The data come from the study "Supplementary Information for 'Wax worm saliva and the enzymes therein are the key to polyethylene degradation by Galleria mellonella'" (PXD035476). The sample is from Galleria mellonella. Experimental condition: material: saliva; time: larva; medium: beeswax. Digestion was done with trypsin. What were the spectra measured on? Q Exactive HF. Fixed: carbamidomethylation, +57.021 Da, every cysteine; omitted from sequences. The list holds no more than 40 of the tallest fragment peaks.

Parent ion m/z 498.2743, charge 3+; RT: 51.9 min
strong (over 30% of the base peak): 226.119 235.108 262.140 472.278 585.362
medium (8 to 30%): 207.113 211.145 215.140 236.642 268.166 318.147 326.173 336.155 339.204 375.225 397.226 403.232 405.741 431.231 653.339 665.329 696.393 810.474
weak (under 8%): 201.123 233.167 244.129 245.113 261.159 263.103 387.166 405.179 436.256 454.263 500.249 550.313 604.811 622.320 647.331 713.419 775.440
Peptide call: YATLFSPQLPIDK [0.99]
Calculated mass: 1491.7973 Da; Share of listed intensity explained: 86%; Protein match: Spermine oxidase-like isoform X1 (LOC113510349, A0ABM3MB18)
Peak assignments: 262.140 y(2)+, 375.225 y(3)+, 472.278 y(4)+, 236.642 y(4)++, 585.362 y(5)+, 713.419 y(6)+, 810.474 y(7)+, 405.741 y(7)++, 235.108 b(2)+, 336.155 b(3)+, 244.129 y(2)-H2O+, 245.113 y(2)-NH3+, 454.263 y(4)-H2O+, 696.393 y(6)-NH3+, 397.226 y(7)-NH3++, 318.147 b(3)-H2O+, 431.231 b(4)-H2O+, 665.329 b(6)-H2O+, 207.113 a(2)+, 211.145 int. LP, 215.140 int. TL, 226.119 int. PQ, 233.167 int. LF-CO, 261.159 int. LF, 326.173 int. PID, 339.204 int. PQL, 436.256 int. PQLP